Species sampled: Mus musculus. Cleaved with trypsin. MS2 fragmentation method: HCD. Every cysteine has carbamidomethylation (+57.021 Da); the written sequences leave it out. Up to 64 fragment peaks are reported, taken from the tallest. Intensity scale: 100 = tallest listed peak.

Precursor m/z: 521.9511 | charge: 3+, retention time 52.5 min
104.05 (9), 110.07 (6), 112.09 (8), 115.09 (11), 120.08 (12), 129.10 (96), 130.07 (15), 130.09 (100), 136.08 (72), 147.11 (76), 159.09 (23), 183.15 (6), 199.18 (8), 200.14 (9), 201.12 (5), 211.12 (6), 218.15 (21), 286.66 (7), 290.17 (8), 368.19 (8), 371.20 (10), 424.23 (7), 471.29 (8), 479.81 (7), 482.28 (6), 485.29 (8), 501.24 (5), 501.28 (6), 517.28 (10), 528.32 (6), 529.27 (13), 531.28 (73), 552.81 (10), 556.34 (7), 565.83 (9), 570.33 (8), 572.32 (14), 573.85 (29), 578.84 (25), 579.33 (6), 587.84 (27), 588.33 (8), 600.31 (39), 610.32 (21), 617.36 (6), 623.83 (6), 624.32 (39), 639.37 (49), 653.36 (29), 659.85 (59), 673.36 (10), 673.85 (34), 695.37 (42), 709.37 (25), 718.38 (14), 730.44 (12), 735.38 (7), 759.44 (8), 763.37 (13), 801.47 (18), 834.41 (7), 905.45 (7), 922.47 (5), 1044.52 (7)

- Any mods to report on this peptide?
  Modifications to report: none.

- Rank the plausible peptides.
  VDRSAAYAARWVAK
Assignment confidence: high, 99%

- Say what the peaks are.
  imm(R-NH3) at 112.09, y1-H2O at 129.10, y1-NH3 at 130.09, imm(Y) at 136.08, y1 at 147.11, imm(W) at 159.09, y2-H2O at 200.14, y2-NH3 at 201.12, y2 at 218.15, b3 at 371.20, a5 at 501.28, b5 at 529.27, b10^2+ at 531.28, a6 at 572.32, y11-H2O^2+ at 588.33, b6 at 600.31, b11^2+ at 624.32, b12^2+ at 673.85, b13^2+ at 709.37, y6 at 730.44, a7 at 735.38, b7 at 763.37, y7 at 801.47, b8 at 834.41, b9 at 905.45, b10-NH3 at 1044.52